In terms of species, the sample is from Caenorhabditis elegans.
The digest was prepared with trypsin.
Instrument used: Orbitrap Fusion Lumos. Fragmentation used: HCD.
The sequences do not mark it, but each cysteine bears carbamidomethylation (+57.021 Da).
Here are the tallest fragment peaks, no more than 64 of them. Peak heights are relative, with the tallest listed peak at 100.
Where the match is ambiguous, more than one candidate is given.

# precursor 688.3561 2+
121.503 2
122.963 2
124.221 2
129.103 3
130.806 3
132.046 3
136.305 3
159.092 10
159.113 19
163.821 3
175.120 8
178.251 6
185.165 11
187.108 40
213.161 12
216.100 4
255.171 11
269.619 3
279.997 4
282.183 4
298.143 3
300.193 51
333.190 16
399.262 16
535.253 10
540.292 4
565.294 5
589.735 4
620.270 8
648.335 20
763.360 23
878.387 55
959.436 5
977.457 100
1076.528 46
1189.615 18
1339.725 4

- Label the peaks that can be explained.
  y1 at 175.12 | y3 at 333.19 | y5 at 535.25 | y6 at 648.34 | y7 at 763.36 | y8 at 878.39 | y9 at 977.46 | y10 at 1076.53 | y11 at 1189.62 | b2 at 187.11 | b3 at 300.19 | b4 at 399.26 | b3-H2O at 282.18 | a2 at 159.11 | internal-VL-CO at 185.17 | internal-VL at 213.16

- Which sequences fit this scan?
  SVLVVDDISDTGR [almost certain, 99%]

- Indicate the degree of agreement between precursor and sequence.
  The calculated m/z comes out at 688.3568, for an error of -1.0 ppm.

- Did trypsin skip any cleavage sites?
  None were missed.